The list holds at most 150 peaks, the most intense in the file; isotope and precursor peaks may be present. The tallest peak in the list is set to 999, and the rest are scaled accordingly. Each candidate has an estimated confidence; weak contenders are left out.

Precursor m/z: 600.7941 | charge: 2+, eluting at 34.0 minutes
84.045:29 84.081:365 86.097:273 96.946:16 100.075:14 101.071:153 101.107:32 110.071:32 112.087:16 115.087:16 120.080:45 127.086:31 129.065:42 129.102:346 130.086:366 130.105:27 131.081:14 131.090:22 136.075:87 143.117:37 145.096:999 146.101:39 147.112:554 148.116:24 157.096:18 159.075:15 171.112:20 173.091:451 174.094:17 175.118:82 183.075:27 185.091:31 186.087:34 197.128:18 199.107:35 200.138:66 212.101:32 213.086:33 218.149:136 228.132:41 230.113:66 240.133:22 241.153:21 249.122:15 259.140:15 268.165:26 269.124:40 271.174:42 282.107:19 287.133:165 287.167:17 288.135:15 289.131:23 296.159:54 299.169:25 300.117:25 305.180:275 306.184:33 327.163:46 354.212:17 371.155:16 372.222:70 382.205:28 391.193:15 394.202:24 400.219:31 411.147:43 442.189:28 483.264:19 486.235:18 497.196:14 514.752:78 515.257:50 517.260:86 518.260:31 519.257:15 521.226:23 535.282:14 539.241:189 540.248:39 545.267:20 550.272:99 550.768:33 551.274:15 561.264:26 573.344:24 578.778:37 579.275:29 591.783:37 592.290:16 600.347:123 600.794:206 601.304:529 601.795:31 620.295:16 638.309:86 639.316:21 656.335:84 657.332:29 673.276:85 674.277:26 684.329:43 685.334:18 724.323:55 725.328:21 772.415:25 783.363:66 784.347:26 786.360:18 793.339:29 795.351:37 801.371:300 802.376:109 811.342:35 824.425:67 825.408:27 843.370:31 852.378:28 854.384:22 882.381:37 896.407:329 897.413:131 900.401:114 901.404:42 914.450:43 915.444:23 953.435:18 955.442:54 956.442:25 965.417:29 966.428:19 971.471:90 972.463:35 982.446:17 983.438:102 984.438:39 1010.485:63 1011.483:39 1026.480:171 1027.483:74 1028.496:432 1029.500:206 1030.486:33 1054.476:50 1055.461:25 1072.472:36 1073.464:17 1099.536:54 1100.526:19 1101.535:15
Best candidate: TAGGIYVPDSAK, carrying a sodium ion in place of a proton (+21.982 Da) at an undetermined site (90%)
From protein: Co-chaperonin GroES (groS, A0A0K2GAU8)
Position in protein: 33-44
Fragment ions:
ion	m/z
y1 +K	147.112
y2 +A	218.149
y3 +S	305.180
y4 +D[+21.9819]	442.189
y5 +P	539.241
y6 +V	638.309
y7 +Y	801.371
y8 +I	914.450
y9 +G	971.471
y10 +G	1028.496
y10++	514.752
y11 +A	1099.536
y11++	550.272
b2 +TA	173.091
b3 +G	230.113
b4 +G	287.133
b5 +I	400.219
b9	896.407
b10 +S	983.438
b11 +A	1054.476
y1-H2O	129.102
y1-NH3	130.086
y2-H2O	200.138
y3-H2O	287.167
y5-H2O	521.226
y6-H2O	620.295
y7-H2O	783.363
y7-NH3	784.347
y10-H2O	1010.485
b3-H2O	212.101
b4-H2O	269.124
b5-H2O	382.205
b6-H2O	545.267
a2	145.096
a4	259.140
a5	372.222
a10	955.442
a11	1026.480
p-H2O++	591.783
p++	600.794
int. AG-CO	101.071
int. AG	129.065
int. SA-CO	131.081
int. GI-CO	143.117
int. SA	159.075
int. GI	171.112
int. AGG	186.087
int. VP	197.128
int. GGI	228.132
int. AGGI	299.169
int. GGIY	391.193
int. YVPD[+21.9819]	497.196
Imm-K-NH3	84.081
Imm-L/I	86.097
Imm-K	101.107
Imm-Y	136.075
y1-H2O 13C	130.105
y1-NH3 13C	131.090
a2 13C	146.101
y1 13C	148.116
b2 13C	174.094
b4 13C	288.135
y3 13C	306.184
y10++ 13C	515.257
y5 13C	540.248
p-H2O++ 13C	592.290
y6 13C	639.316
y7 13C	802.376
b9 13C	897.413
a10 13C	956.442
b10 13C	984.438
y10-H2O 13C	1011.483
a11 13C	1027.483
y10 13C	1029.500

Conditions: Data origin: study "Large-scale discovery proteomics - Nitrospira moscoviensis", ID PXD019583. Sample organism: Nitrospira moscoviensis. Sample conditions: run type: fraction series; strain: M-1; genome: NZ_CP011801.1; material: cells; medium: NOB mineral salts medium with nitrite; setting: membrane bioreactor, steady state; extract: soluble protein fraction, high pH reversed-phase fractionated; fraction: high pH fraction 3. The enzyme used for digestion was trypsin. Recorded on Q Exactive.